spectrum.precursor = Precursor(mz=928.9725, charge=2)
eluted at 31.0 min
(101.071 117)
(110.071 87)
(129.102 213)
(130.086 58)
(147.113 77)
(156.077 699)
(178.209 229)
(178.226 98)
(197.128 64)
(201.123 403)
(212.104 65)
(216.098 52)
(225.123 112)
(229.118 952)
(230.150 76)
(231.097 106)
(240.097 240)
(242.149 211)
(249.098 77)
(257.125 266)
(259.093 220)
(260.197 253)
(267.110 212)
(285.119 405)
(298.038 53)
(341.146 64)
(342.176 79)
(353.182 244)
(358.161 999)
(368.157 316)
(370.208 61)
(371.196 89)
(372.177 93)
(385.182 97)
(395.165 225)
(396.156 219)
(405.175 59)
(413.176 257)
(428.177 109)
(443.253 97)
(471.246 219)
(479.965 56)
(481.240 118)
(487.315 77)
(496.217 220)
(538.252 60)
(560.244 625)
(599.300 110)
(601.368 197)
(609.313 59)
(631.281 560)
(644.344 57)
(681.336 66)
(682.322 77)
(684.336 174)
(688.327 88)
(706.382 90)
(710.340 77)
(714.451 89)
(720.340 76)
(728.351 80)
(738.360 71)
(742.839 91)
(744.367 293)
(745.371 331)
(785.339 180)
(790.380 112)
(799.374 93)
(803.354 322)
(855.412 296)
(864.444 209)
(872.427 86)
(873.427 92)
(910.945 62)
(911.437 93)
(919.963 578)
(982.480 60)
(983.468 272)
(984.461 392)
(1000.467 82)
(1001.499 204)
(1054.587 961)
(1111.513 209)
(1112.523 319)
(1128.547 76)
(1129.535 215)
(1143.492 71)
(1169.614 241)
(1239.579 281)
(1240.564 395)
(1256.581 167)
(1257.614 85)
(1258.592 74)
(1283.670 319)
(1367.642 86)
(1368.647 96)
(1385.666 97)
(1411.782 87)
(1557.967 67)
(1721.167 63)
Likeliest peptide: ETNTKNDPNELNNLIK (near certain)
Calculated mass: 1855.9276 Da
Error: +1.5 ppm
Explained intensity: 25%
Bond coverage: 11 of 15
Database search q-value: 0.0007
Observed mass: 1855.930 Da
Fragment matches: 1054.587 = y9, 919.963 = p-H2O²⁺, 803.354 = b7, 1283.670 = y11, 260.197 = y2, 1169.614 = y10, 129.102 = y1-H2O, 864.444 = y15²⁺, 601.368 = y5, 785.339 = b7-H2O, 1256.581 = b11, 790.380 = b14-H2O²⁺, 428.177 = b4-H2O, 231.097 = b2, 799.374 = b14²⁺, 742.839 = b13²⁺, 706.382 = y12²⁺, 714.451 = y6, 688.327 = b6, 342.176 = int. LNN, 682.322 = int. PNELNN, 147.113 = y1, 1143.492 = b10, 341.146 = int. PNE, 130.086 = y1-NH3

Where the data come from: Conditions of this sample: run type: standard; material: synthetic tryptic peptide pool. MS/MS on Orbitrap Fusion ETD, fragmentation by HCD. The peptides are synthetic standards.